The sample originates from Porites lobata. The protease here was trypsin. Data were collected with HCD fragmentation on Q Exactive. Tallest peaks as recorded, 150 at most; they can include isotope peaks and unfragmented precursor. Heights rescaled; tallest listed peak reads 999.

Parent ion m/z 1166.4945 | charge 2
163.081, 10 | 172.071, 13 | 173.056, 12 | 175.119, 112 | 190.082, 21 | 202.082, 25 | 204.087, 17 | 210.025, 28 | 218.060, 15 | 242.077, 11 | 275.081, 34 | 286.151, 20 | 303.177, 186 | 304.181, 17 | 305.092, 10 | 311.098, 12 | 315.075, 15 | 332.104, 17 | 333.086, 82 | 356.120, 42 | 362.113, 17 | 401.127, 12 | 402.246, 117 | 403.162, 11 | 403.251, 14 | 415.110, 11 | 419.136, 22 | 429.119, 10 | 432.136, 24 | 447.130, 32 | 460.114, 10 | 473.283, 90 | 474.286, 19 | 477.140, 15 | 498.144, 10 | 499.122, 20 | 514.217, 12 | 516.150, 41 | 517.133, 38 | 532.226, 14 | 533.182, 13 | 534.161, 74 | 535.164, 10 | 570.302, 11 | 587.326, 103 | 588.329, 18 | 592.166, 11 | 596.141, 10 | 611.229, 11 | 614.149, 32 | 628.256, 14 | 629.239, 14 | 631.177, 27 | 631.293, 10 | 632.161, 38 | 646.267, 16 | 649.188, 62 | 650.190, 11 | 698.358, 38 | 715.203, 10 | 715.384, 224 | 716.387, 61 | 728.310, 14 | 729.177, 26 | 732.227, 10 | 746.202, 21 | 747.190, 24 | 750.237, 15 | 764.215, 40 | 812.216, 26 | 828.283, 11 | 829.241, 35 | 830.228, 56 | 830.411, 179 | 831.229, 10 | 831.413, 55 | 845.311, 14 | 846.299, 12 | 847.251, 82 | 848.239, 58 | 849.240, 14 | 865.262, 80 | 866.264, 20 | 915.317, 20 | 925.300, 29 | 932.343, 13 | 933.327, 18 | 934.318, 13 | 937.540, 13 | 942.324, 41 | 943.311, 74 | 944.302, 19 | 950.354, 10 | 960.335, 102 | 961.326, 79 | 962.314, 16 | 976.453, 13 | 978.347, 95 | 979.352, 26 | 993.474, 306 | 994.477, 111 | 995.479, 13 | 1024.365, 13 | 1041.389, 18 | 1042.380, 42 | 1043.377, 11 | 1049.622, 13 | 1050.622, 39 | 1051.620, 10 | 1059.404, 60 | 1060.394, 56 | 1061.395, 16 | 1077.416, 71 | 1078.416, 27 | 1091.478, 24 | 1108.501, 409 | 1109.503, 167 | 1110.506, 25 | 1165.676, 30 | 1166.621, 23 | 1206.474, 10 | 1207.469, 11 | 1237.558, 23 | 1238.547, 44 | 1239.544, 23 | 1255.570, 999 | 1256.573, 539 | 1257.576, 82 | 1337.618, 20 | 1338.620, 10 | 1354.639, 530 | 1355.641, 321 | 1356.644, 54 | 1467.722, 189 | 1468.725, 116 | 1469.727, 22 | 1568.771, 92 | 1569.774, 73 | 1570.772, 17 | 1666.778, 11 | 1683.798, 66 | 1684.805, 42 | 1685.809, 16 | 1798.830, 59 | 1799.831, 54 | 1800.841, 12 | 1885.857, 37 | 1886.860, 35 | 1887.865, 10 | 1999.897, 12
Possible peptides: {"DGC[Carbamidomethyl]NSDDTLVFDYDQNAVQR": 0.99}
Monoisotopic mass: 2330.9710 Da | Precursor error: +1.5 ppm | Explained intensity: 87% | Backbone bonds with an ion: 18 of 19 | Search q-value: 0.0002 | Observed mass: 2330.974 Da
Peak identities: 1255.570 y(10); 1256.573 y(10) iso1; 1354.639 y(11); 1108.501 y(9); 1355.641 y(11) iso1; 993.474 y(8); 715.384 y(6); 1467.722 y(12); 303.177 y(2); 830.411 y(7); 1109.503 y(9) iso1; 402.246 y(3); 1468.725 y(12) iso1; 175.119 y(1); 994.477 y(8) iso1; 587.326 y(5); 960.335 b(9)-H2O; 978.347 b(9); 1568.771 y(13); 473.283 y(4); 333.086 b(3); 1257.576 y(10) iso2; 847.251 b(8)-H2O; 865.262 b(8); 961.326 b(9)-NH3; 534.161 b(5); 1569.774 y(13) iso1; 1077.416 b(10); 1683.798 y(14); 649.188 b(6); 716.387 y(6) iso1; 1059.404 b(10)-H2O; 1798.830 y(15); 848.239 b(8)-NH3; 1060.394 b(10)-NH3; 831.413 y(7) iso1; 1356.644 y(11) iso2; 1799.831 y(15) iso1; 1238.547 y(10)-NH3; 1684.805 y(14) iso1; 516.150 b(5)-H2O; 764.215 b(7); 632.161 b(6)-NH3; 698.358 y(6)-NH3; 517.133 b(5)-NH3; 1885.857 y(16); 1886.860 y(16) iso1; 275.081 int C[Carbamidomethyl]N; 447.130 b(4); 1078.416 b(10) iso1; 631.177 b(6)-H2O; 979.352 b(9) iso1; 1110.506 y(9) iso2; 202.082 int NS; 432.136 int NSDD; 1091.478 y(9)-NH3; 747.190 b(7)-NH3; 1239.544 y(10)-NH3 iso1; 1237.558 y(10)-H2O; 419.136 a(4); 1469.727 y(12) iso2; 746.202 b(7)-H2O; 1337.618 y(11)-NH3; 866.264 b(8) iso1; 286.151 y(2)-NH3; 474.286 y(4) iso1; 588.329 y(5) iso1; 304.181 y(2) iso1; 332.104 int GC[Carbamidomethyl]N; 1570.772 y(13) iso2; 362.113 int C[Carbamidomethyl]NS; 1685.809 y(14) iso2; 1061.395 b(10)-NH3 iso1; 477.140 int C[Carbamidomethyl]NSD; 315.075 b(3)-H2O; 218.060 int GC[Carbamidomethyl]; 849.240 b(8)-NH3 iso1; 403.251 y(3) iso1; 995.479 y(8) iso2; 976.453 y(8)-NH3; 1800.841 y(15) iso2; 1999.897 y(17); 173.056 b(2); 650.190 b(6) iso1; 1207.469 b(11)-H2O iso1; 570.302 y(5)-NH3; 1666.778 y(14)-NH3; 535.164 b(5) iso1; 429.119 b(4)-H2O; 1206.474 b(11)-H2O; 1338.620 y(11)-NH3 iso1; 305.092 a(3); 950.354 a(9); 1887.865 y(16) iso2